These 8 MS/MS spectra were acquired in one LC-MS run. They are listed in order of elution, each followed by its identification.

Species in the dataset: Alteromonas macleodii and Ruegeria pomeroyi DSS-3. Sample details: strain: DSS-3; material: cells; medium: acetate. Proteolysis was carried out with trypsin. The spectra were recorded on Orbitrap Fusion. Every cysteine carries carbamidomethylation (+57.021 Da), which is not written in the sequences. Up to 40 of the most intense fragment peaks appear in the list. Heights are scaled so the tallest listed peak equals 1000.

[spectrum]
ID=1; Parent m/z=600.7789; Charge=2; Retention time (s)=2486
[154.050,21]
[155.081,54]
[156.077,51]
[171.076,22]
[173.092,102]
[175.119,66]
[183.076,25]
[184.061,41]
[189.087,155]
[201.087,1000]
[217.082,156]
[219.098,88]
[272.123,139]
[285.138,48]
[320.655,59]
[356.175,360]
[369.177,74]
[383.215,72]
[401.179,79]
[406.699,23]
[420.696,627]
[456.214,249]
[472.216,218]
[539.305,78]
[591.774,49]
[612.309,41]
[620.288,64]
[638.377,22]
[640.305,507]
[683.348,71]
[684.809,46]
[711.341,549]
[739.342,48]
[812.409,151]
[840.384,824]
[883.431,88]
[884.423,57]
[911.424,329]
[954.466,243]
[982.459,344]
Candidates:
  RDEAPAAEAAEA [99%]
Modified residues: none | Precursor error: +1.2 ppm | Source protein: Small ribosomal subunit protein uS5 (rpsE, Q5LW41)
Fragment assignments: 201.087: y2-18, 219.098: y2, 272.123: y3-18, 320.655: b6(2+), 356.175: b7(2+), 369.177: int(EAPA), 401.179: b3, 420.696: b8(2+), 456.214: b9(2+), 472.216: b4, 591.774: precursor-18(2+), 612.309: a6, 640.305: b6, 683.348: a7, 711.341: b7, 840.384: b8, 883.431: a9, 911.424: b9, 954.466: a10, 982.459: b10

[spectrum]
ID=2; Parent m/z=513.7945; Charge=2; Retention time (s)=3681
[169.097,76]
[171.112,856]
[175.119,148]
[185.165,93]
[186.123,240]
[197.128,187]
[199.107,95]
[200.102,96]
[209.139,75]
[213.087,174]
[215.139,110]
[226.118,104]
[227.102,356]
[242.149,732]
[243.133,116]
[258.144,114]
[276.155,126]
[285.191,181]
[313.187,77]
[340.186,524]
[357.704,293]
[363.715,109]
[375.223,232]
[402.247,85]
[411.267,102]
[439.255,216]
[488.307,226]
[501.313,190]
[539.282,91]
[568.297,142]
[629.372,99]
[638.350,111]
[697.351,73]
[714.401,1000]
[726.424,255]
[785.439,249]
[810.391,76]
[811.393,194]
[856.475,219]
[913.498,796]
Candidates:
  IGAAPELVEK [99%]
Modified residues: none | Precursor error: -1.2 ppm | Source protein: Aromatic amino acid aminotransferase (tyrB, Q5LM44)
Fragment assignments: 169.097: int(AP), 171.112: b2, 199.107: int(PE-28), 200.102: int(GAA), 215.139: int(EL-28), 227.102: int(PE), 242.149: b3, 243.133: int(EL), 258.144: y2-18, 276.155: y2, 285.191: a4, 313.187: b4, 340.186: int(PEL), 357.704: y6(2+), 375.223: y3, 439.255: int(PELV), 488.307: y4, 539.282: b6, 568.297: int(PELVE), 714.401: y6, 785.439: y7, 856.475: y8, 913.498: y9

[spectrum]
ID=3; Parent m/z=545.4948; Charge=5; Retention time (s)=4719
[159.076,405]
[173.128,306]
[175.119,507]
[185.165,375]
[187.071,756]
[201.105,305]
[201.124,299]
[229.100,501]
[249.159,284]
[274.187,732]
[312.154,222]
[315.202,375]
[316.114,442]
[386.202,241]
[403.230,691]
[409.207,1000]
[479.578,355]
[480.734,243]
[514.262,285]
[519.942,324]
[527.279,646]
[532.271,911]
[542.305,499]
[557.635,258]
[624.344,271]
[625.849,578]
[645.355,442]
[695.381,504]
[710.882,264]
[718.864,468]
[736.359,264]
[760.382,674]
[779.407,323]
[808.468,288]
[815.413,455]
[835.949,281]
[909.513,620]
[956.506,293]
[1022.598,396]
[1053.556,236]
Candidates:
  VLKGEAPNTERPGAHLPPVDLEEVR [90%]
Modified residues: none | Precursor error: -1.0 ppm | Source protein: Pyruvate carboxylase (pyc, Q5LU87)
Fragment assignments: 159.076: int(GE-28), 175.119: y1, 185.165: a2, 187.071: int(GE), 274.187: y2, 312.154: int(PVD), 386.202: y3-17, 403.230: y3, 409.207: int(PPVD), 514.262: y4-18, 519.942: b15(3+), 527.279: y9(2+), 532.271: y4, 557.635: b16(3+), 645.355: y5, 710.882: b14(2+), 760.382: y6, 779.407: b15(2+), 835.949: b16(2+), 956.506: y8, 1053.556: y9

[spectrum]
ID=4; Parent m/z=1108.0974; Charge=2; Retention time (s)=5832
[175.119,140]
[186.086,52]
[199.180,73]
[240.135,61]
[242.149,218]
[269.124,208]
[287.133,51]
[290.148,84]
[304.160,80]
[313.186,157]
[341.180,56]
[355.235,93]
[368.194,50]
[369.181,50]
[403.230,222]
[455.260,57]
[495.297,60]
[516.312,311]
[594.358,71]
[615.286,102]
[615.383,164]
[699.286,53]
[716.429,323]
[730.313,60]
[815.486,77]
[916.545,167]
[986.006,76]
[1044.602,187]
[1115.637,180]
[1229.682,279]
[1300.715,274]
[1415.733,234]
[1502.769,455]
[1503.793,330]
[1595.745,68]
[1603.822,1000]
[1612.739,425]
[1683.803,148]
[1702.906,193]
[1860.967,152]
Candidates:
  ILQGTVTSDANAQTVTVLVER [99%]
Modified residues: none | Precursor error: -2.4 ppm | Source protein: Small ribosomal subunit protein uS17 (rpsQ, Q5LW49)
Fragment assignments: 175.119: y1, 186.086: int(QG), 199.180: a2, 242.149: int(LQ), 287.133: y2-17, 304.160: y2, 355.235: b3, 403.230: y3, 495.297: b5-18, 516.312: y4, 594.358: b6-18, 615.383: y5, 716.429: y6, 815.486: y7, 916.545: y8, 986.006: y19-18(2+), 1044.602: y9, 1115.637: y10, 1229.682: y11, 1300.715: y12, 1415.733: y13, 1502.769: y14, 1603.822: y15, 1702.906: y16, 1860.967: y18

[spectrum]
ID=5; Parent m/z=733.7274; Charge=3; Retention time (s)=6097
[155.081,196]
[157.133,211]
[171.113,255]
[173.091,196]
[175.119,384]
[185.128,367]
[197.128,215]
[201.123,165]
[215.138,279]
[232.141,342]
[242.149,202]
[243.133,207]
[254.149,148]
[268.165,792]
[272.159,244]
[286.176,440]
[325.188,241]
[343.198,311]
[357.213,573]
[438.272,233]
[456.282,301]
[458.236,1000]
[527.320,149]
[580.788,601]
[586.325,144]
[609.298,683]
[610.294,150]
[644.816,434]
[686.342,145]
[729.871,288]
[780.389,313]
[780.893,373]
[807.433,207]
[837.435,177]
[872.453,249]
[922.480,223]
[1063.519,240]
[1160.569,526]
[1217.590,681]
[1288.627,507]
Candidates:
  ATLAVAITGIAGPGGSEFKPEGR [99%]
Modified residues: none | Precursor error: -4.2 ppm | Source protein: Competence/damage-inducible protein CinA domain protein (SPO2092, Q5LRN3)
Fragment assignments: 155.081: b2-18, 157.133: int(LA-28), 171.113: int(AV), 173.091: b2, 175.119: y1, 185.128: int(LA), 197.128: int(TL-18), 215.138: int(TL), 232.141: y2, 242.149: int(AVA), 254.149: int(ITG-18), 268.165: b3-18, 272.159: int(ITG), 286.176: b3, 343.198: int(AITG), 357.213: b4, 438.272: b5-18, 456.282: b5, 458.236: y4, 527.320: b6, 580.788: y11(2+), 586.325: y5, 609.298: y12(2+), 644.816: y13(2+), 729.871: y15(2+), 780.389: y16(2+), 780.893: y16(2+) 13C, 872.453: y18(2+), 1063.519: y10, 1160.569: y11, 1217.590: y12, 1288.627: y13

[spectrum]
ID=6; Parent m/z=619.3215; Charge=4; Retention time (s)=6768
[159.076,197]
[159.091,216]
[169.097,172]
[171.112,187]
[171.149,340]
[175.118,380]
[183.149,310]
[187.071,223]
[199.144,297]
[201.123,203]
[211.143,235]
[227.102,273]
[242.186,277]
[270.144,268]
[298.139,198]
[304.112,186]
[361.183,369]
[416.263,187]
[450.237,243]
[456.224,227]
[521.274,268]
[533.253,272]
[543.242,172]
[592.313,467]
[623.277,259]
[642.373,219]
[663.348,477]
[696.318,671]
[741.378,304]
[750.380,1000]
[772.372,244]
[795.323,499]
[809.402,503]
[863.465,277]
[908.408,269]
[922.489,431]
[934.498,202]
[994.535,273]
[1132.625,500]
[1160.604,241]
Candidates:
  VVVNEEAVTSDAQPLLIYADAEK [90%]
Modified residues: none | Precursor error: -0.8 ppm | Source protein: ATP-dependent Clp protease ATP-binding subunit ClpX (clpX, Q5LUP9)
Fragment assignments: 171.149: a2, 199.144: b2, 304.112: int(TSD), 533.253: y5, 696.318: y6, 741.378: b7, 809.402: y7, 922.489: y8, 1132.625: y10
Likely co-fragmented peptide: LKPATWPEALSAAATAMK (3+, m/z 619.67): 242.186: b2, 450.237: y4, 521.274: y5, 592.313: y6, 663.348: y7, 750.380: y8, 863.465: y9, 934.498: y10, 994.535: b9, 1160.604: y12

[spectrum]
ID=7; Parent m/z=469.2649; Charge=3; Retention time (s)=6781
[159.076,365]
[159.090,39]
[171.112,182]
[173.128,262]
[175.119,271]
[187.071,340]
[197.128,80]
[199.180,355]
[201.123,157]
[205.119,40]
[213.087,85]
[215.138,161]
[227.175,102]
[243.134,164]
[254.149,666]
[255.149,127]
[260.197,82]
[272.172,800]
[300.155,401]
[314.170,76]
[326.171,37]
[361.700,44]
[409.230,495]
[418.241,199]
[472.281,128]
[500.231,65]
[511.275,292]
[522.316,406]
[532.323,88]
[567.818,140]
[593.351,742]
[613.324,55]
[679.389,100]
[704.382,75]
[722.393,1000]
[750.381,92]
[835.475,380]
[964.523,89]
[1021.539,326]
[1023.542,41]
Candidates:
  ASLLGEIEALHPR [99%]
Modified residues: none | Precursor error: +0.3 ppm | Source protein: Esterase, putative (SPO1728, Q5LSN7)
Fragment assignments: 159.076: b2, 171.112: int(LG), 173.128: int(SL-28), 175.119: y1, 187.071: int(GE), 199.180: int(LL-28), 201.123: int(SL), 205.119: y3(2+), 215.138: int(EI-28), 227.175: int(LL), 243.134: int(EI), 254.149: b3-18, 272.172: y2, 300.155: int(LGE), 314.170: int(IEA), 361.700: y6(2+), 409.230: y3, 418.241: y7(2+), 511.275: y9(2+), 522.316: y4, 567.818: b11(2+), 593.351: y5, 704.382: y6-18, 722.393: y6, 835.475: y7, 964.523: y8, 1021.539: y9

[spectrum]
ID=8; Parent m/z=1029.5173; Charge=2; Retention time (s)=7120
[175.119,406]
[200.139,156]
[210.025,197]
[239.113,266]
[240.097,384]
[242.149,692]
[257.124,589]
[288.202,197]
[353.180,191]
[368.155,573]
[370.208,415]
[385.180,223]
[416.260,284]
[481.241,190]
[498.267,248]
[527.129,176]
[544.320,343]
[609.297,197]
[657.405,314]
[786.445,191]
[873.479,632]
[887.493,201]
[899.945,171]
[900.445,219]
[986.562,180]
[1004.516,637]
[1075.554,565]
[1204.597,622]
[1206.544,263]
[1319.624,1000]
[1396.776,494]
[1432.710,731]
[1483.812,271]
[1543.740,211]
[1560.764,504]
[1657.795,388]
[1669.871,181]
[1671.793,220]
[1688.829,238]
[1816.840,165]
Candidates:
  LQQQQLDEAMSELQQLR [99%]
Modified residues: none | Precursor error: -0.5 ppm | Source protein: Transcriptional regulator, merR family (SPO2912, Q5LPD6)
Fragment assignments: 175.119: y1, 242.149: b2, 257.124: int(QQ), 288.202: y2, 353.180: b3-17, 370.208: b3, 385.180: int(QQQ), 416.260: y3, 481.241: b4-17, 498.267: b4, 544.320: y4, 609.297: b5-17, 657.405: y5, 786.445: y6, 873.479: y7, 899.945: y15-18(2+), 900.445: y15-18(2+) 13C, 1004.516: y8, 1075.554: y9, 1204.597: y10, 1319.624: y11, 1432.710: y12, 1543.740: y13-17, 1560.764: y13, 1671.793: y14-17, 1688.829: y14